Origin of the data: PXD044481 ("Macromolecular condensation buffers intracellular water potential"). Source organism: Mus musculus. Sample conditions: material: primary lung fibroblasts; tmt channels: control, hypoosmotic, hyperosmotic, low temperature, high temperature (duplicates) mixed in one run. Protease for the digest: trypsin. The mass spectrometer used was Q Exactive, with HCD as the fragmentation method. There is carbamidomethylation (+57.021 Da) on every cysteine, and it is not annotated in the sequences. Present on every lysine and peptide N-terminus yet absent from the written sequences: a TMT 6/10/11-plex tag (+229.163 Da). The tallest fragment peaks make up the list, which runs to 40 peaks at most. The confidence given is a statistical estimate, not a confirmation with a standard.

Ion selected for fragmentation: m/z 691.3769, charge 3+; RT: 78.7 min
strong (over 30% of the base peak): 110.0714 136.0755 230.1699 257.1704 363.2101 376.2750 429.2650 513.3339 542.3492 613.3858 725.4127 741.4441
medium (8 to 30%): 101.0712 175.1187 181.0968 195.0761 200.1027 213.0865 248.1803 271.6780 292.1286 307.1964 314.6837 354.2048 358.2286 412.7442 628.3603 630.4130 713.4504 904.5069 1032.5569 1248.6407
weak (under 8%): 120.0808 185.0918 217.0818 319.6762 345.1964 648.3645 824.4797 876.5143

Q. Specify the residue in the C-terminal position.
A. K, that is, lysine.

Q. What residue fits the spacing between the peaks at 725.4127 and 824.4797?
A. Taking the difference yields 99.0670, in agreement with valine (V), residue mass 99.0684.

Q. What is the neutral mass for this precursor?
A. The expression (m/z − 1.00728) × 3 evaluates to 2071.109 Da.

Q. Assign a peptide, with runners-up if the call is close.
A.
#1 QALAQYQTDVPDHK [0.99]

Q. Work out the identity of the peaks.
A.
| m/z | ion |
|---|---|
| 101.0712 | Imm-Q |
| 110.0714 | Imm-H |
| 136.0755 | Imm-Y |
| 185.0918 | int PD-CO |
| 200.1027 | int AQ |
| 213.0865 | int PD |
| 217.0818 | int TD |
| 230.1699 | cleaved tag |
| 257.1704 | y2++ |
| 292.1286 | int QY |
| 314.6837 | y3++ |
| 354.2048 | y4-H2O++ |
| 358.2286 | b1 |
| 363.2101 | y4++ |
| 376.2750 | y1 |
| 412.7442 | y5++ |
| 429.2650 | b2 |
| 513.3339 | y2 |
| 542.3492 | b3 |
| 613.3858 | b4 |
| 628.3603 | y3 |
| 713.4504 | a5 |
| 725.4127 | y4 |
| 741.4441 | b5 |
| 824.4797 | y5 |
| 876.5143 | a6 |
| 904.5069 | b6 |
| 1032.5569 | b7 |
| 1248.6407 | b9 |

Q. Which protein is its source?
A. Complement C3 (C3, P01027), residues 1277 to 1290.

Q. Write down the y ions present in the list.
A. y1, y2, y3, y4 and y5.

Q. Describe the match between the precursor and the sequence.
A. From the calculated m/z, 691.3774, an error of -0.7 ppm follows.

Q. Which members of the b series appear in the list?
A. b1, b2, b3, b4, b5, b6, b7 and b9.